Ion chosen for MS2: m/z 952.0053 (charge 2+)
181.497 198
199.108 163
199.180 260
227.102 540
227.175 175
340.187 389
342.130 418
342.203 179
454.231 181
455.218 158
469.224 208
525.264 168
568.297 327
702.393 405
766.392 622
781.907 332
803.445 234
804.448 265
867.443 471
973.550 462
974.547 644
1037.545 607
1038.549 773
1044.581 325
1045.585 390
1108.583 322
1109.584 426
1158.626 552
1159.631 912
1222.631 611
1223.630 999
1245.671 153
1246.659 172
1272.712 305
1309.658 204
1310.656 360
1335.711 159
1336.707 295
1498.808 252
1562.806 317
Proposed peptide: LLDPEINAGLTPTVFM(+15.99)R
Confidence: near certain
PTMs: oxidation on M16
Calculated mass: 1901.9921 Da
Bonds covered: 10 of 16
Source protein: Uncharacterized protein (TGME49_263080, A0A125YLI0)
Location: 95-111
Order taken from the database: P4-E5, G9-L10, P12-T13, F15-R17
Annotated peaks: 469.224: y3 | 766.392: y6 | 867.443: y7 | 1037.545: y9 | 1108.583: y10 | 1222.631: y11 | 227.175: b2 | 342.203: b3 | 568.297: b5 | 1335.711: b13 | 702.393: y6-64 | 803.445: y7-64 | 973.550: y9-64 | 1044.581: y10-64 | 1158.626: y11-64 | 199.180: a2 | 340.187: int. PEI | 342.130: int. DPE | 454.231: int. PEIN | 525.264: int. PEINA | 1038.549: y9+i | 1045.585: y10-64+i | 1109.584: y10+i

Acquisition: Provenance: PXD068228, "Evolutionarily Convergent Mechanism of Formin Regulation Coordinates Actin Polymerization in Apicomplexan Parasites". Sample from Toxoplasma gondii ME49. Proteolysis was carried out with trypsin. Which instrument? Orbitrap Eclipse.